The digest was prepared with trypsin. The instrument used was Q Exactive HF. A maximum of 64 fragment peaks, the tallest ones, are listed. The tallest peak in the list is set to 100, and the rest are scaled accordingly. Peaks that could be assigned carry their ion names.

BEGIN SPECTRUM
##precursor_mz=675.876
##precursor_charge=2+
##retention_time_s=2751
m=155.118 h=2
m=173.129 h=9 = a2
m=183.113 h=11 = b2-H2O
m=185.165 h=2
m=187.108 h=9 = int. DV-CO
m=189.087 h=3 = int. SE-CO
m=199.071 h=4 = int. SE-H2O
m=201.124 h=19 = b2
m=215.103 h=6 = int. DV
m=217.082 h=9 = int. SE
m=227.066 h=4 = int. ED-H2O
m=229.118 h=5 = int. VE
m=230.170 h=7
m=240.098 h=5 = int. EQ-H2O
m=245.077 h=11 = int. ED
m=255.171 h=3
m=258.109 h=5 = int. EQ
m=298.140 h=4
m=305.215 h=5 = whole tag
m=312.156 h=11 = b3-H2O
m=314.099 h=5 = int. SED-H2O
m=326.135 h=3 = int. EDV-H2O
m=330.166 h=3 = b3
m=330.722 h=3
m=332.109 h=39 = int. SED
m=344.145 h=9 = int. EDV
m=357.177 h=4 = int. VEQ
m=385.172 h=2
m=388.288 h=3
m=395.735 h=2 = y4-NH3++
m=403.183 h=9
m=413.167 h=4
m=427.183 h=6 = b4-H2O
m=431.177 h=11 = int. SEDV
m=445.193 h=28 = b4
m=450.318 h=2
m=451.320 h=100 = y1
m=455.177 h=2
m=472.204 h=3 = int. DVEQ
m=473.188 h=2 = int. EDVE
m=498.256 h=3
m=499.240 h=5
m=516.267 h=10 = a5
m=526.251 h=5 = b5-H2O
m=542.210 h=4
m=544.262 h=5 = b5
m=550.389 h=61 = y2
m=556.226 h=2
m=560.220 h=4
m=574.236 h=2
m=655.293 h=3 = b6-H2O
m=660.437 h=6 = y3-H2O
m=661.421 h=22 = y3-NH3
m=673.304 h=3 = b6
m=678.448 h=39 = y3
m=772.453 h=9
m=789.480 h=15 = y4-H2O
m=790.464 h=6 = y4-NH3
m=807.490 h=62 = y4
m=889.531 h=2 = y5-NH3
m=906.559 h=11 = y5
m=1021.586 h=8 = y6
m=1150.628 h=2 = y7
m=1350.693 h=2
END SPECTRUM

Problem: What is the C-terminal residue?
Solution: K = lysine.

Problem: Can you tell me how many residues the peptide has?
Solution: It contains 9 residues.

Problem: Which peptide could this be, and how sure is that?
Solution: LSEDVEQVK(tmtpro)
Confidence: 99%

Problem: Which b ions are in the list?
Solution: b2, b3, b4, b5 and b6.

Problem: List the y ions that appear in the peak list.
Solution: y1, y2, y3, y4, y5, y6 and y7.

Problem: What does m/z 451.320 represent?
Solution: Ion: y1. m/z: 451.320. Corresponds to the last residue (K), charge 1+.

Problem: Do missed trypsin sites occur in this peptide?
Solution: No.